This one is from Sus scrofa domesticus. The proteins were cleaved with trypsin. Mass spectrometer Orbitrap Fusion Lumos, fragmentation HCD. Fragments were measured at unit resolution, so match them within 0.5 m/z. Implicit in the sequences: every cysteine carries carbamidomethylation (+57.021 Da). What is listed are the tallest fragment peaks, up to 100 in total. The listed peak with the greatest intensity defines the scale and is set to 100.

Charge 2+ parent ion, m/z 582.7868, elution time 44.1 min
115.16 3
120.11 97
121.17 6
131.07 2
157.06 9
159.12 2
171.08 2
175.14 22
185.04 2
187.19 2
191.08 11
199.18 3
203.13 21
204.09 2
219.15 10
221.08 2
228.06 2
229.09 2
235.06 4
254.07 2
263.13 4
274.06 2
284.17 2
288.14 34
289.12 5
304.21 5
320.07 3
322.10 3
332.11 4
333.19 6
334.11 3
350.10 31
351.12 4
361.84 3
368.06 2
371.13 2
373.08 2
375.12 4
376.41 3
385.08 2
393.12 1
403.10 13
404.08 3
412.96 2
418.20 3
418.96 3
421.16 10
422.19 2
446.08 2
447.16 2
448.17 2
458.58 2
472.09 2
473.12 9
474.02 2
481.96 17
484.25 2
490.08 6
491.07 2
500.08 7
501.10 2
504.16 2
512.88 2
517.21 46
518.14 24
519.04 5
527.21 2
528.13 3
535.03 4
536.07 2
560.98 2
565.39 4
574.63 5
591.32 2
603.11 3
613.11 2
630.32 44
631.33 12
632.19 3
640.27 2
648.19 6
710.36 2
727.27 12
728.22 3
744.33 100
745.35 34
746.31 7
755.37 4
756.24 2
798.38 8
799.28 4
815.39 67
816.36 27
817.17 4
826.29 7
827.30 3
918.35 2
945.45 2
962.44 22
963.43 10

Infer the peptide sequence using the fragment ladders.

The precursor ion at m/z 582.7868 carries charge 2+, so its neutral mass is 1163.559 Da.

y series, reading in from the C-terminus, initial value water plus a proton (19.018):
y1 175.14: +156.12 = R
y2 288.14: +113.00 = L/I
y4 517.21: +229.07 = perhaps D + N, or K/Q + T (order unknown)
y5 630.32: +113.11 = L/I
y6 744.33: +114.01 = N
y7 815.39: +71.06 = A
y8 962.44: +147.05 = F
From the final y ion to the whole peptide (MH+): 202.13 = perhaps A + M, or D + S, or T + T (order unknown)

b series, read from the N-terminus, starting from a proton (1.007):
b2 203.13: +202.12 = perhaps A + M, or D + S, or T + T (order unknown)
b3 350.10: +146.97 = F
b4 421.16: +71.06 = A
b6 648.19: +227.03 = perhaps A + R, or K/Q + V, or L/I + N (order unknown)

Together the steps give {202.12}FANL{229.07}LR, with each open stretch written as its mass. Any L could be I.

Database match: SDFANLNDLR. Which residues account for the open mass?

SD weighs 202.059, for the gap of 202.12.
ND weighs 229.070, for the gap of 229.07.
Whole peptide: calculated 1163.557 Da, measured 1163.559.

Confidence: 0.99
Fragment annotation:
175.14,y1
288.14,y2
517.21,y4
630.32,y5
744.33,y6
815.39,y7
962.44,y8
481.96,y8^2
203.13,b2
350.10,b3
421.16,b4
648.19,b6
157.06,y1-18
727.27,y6-17
798.38,y7-17
945.45,y8-17
332.11,b3-18
322.10,a3
403.10,b4-18 or y3
120.11,immonium F
351.12,b3 iso1
422.19,b4 iso1
631.33,y5 iso1
728.22,y6-17 iso1
745.35,y6 iso1
799.28,y7-17 iso1
816.36,y7 iso1
963.43,y8 iso1